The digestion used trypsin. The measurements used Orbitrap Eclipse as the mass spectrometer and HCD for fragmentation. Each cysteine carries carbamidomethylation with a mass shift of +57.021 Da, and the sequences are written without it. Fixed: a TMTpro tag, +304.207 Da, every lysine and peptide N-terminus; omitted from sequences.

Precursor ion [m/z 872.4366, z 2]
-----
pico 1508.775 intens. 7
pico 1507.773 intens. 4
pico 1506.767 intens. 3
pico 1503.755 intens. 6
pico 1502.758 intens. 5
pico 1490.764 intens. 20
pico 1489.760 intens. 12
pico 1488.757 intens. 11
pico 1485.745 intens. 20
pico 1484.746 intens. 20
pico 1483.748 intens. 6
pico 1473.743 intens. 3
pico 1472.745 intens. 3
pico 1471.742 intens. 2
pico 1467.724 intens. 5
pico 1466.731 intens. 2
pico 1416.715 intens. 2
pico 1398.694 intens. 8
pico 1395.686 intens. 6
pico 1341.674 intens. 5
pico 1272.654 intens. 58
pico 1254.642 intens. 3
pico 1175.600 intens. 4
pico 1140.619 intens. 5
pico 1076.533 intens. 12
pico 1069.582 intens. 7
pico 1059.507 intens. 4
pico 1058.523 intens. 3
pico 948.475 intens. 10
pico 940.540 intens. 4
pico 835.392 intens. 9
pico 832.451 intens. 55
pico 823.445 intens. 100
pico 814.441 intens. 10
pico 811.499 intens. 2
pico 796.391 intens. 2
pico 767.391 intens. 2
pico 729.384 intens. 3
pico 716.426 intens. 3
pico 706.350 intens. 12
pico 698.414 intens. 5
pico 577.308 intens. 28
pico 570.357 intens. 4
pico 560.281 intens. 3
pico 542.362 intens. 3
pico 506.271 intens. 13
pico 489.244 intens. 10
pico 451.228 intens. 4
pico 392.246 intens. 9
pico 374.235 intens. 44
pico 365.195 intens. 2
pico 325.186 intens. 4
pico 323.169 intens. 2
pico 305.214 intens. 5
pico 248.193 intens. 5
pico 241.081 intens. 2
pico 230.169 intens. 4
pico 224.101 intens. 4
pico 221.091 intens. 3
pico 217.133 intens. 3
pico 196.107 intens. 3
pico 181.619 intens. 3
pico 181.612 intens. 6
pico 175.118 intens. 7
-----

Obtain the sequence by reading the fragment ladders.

Converting the precursor at m/z 872.4366 (2+) to neutral mass gives 1742.859 Da.

y ladder as read from the C-terminus, with water plus a proton (19.018) as the base:
y1 175.118: +156.100 = R
y ion 506.271: +331.153 = an unread stretch
y ion 577.308: +71.037 = A
y ion 706.350: +129.042 = E
y ion 835.392: +129.042 = E
y ion 948.475: +113.083 = L/I
y ion 1076.533: +128.058 = Q
y ion 1175.600: +99.067 = V
y ion 1272.654: +97.054 = P
Step from the last y ion to MH+: 471.21 = S(+79.97) with the terminal +304.21

These singly charged ions give only part of the sequence: S(+79.97)PVQLEEA[gap 331.153]R. L is written for L/I.

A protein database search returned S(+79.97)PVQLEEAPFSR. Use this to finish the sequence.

PFS weighs 331.153, for the gap of 331.153.
Its calculated mass is 1742.857 Da, and the precursor gives 1742.859.

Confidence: firm, 99%
Matched peaks: 175.118 is y1; 305.214 is intact tag; 325.186 is internal PVQ; 489.244 is y4-NH3; 506.271 is y4; 560.281 is y5-NH3; 570.357 is b3-H3PO4; 577.308 is y5; 698.414 is b4-H3PO4; 706.350 is y6; 796.391 is b4; 811.499 is b5-H3PO4; 823.445 is precursor-H3PO4++; 835.392 is y7; 940.540 is b6-H3PO4; 948.475 is y8; 1058.523 is y9-H2O; 1059.507 is y9-NH3; 1069.582 is b7-H3PO4; 1076.533 is y9; 1140.619 is b8-H3PO4; 1175.600 is y10; 1254.642 is y11-H2O; 1272.654 is y11